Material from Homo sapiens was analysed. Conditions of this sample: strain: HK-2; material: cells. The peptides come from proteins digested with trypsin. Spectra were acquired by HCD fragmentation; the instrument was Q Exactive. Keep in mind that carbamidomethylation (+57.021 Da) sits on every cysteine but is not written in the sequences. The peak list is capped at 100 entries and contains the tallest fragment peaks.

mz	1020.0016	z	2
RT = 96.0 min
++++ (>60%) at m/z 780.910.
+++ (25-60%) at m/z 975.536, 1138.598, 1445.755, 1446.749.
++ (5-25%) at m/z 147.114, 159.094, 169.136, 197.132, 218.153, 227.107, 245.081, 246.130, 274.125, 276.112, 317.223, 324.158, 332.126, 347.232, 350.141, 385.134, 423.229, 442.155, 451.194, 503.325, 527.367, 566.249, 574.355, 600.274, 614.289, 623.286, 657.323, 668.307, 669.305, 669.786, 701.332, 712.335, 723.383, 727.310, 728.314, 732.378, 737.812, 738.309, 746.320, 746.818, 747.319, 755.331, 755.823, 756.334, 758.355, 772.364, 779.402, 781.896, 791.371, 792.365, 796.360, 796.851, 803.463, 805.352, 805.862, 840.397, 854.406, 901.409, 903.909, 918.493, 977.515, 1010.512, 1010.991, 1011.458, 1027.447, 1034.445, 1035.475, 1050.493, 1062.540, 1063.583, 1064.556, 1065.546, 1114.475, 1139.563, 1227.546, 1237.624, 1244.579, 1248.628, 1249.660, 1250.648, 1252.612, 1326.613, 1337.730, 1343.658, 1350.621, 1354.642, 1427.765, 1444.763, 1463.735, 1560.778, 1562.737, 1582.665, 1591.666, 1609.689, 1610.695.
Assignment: FSDEPPEVYGDFEPLVAK (0.99)
Error: +15.4 ppm
Cleavages seen: 13 of 17
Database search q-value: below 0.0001
Protein's organism: Homo sapiens
Residues whose order the peaks leave open: F1-D3, P6-E7, F12-E13
Ions assigned:
| m/z | ion |
|---|---|
| 147.114 | y1 |
| 218.153 | y2 |
| 317.223 | y3 |
| 324.158 | int(EPP) |
| 332.126 | b3-H2O |
| 350.141 | b3 |
| 423.229 | int(PPEV) |
| 527.367 | y5 |
| 723.383 | y13-H2O(2+) |
| 732.378 | y13(2+) |
| 780.910 | y14(2+) |
| 803.463 | y7 |
| 901.409 | b8 |
| 918.493 | y8 |
| 975.536 | y9 |
| 1010.991 | prec-H2O(2+) |
| 1011.458 | prec-NH3(2+) |
| 1138.598 | y10 |
| 1237.624 | y11 |
| 1445.755 | y13-H2O |
| 1446.749 | y13-NH3 |
| 1463.735 | y13 |
| 1560.778 | y14 |
| 1591.666 | b14-H2O |
| 1609.689 | b14 |
| 1610.695 | b14 iso1 |